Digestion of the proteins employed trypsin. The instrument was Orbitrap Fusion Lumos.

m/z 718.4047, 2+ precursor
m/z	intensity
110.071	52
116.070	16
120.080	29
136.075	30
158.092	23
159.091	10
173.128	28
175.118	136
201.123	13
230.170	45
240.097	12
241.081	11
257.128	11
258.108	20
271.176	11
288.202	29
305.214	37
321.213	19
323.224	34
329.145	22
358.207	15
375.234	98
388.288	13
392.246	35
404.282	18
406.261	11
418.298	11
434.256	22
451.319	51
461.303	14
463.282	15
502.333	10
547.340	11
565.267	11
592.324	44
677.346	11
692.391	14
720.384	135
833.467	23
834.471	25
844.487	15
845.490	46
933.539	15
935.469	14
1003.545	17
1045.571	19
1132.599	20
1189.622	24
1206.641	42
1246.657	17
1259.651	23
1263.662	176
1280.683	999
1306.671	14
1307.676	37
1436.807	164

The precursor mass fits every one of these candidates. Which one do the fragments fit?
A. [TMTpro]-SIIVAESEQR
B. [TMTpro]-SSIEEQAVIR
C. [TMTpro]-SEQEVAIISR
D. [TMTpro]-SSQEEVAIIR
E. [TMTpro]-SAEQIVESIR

[TMTpro]-SAEQIVESIR, option E. A count of matched b and y ions gives 2 for A, 4 for B, 3 for C, 3 for D and 9 for E.

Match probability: 0.99
Annotated peaks: 158.092 is y(1)-NH3, 175.118 is y(1), 271.176 is y(2)-NH3, 288.202 is y(2), 305.214 is tag ion, 329.145 is int. AEQ, 358.207 is y(3)-NH3, 375.234 is y(3), 392.246 is b(1), 463.282 is b(2), 592.324 is b(3), 692.391 is a(4), 720.384 is b(4), 833.467 is b(5), 844.487 is y(7)